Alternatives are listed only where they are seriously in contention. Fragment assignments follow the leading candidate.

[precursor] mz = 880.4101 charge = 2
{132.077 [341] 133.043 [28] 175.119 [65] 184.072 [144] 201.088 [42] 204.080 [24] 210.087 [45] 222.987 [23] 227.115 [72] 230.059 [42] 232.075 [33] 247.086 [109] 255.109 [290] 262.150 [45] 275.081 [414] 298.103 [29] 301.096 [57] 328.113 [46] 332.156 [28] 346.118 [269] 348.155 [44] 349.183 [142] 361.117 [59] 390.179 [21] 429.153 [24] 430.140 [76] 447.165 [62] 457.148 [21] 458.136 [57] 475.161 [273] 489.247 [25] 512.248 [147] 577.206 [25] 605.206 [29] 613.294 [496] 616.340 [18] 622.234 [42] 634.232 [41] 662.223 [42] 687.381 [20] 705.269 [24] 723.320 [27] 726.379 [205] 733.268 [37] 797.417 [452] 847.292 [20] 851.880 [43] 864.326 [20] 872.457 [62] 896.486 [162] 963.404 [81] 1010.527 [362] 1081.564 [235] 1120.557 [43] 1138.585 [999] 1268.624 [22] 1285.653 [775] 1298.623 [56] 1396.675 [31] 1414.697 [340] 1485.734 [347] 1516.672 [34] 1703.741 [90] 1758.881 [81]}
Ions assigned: y1 175.119; y2 262.150; y3 349.183; y4 512.248; y5 613.294; y6 726.379; y7 797.417; y8 896.486; y9 1010.527; y10 1081.564; y11 1138.585; y12 1285.653; y13 1414.697; y14 1485.734; b2 275.081; b3 346.118; b4 475.161; b5 622.234; b8 864.326; b9 963.404; y3-NH3 332.156; y12-NH3 1268.624; y13-H2O 1396.675; b4-H2O 457.148; a2 247.086; a4 447.165; internal-AE 201.088; internal-C[Carbamidomethyl]A-CO 204.080; internal-C[Carbamidomethyl]A 232.075; internal-AEF 348.155; internal-C[Carbamidomethyl]AE 361.117; internal-FGAN 390.179; imm C(cam) 133.043
Best hit: [Carbamidomethyl]-GC[Carbamidomethyl]AEFGANVAITYSSR
Certainty: 0.45
Neutral mass: 1758.806 Da

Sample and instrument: Species: Verticillium dahliae JR2. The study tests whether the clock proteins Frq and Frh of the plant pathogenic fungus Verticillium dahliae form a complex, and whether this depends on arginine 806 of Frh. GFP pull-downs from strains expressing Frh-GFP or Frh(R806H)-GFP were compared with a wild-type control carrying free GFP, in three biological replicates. Recorded for this sample: strain: JR2; material: mycelium; medium: simulated xylem medium; time: 2 days; extract: GFP pull-down eluate. Digestion enzyme: trypsin. Measured on Q Exactive HF. Where isotope peaks gave a fragment's charge, it was converted to its singly charged m/z.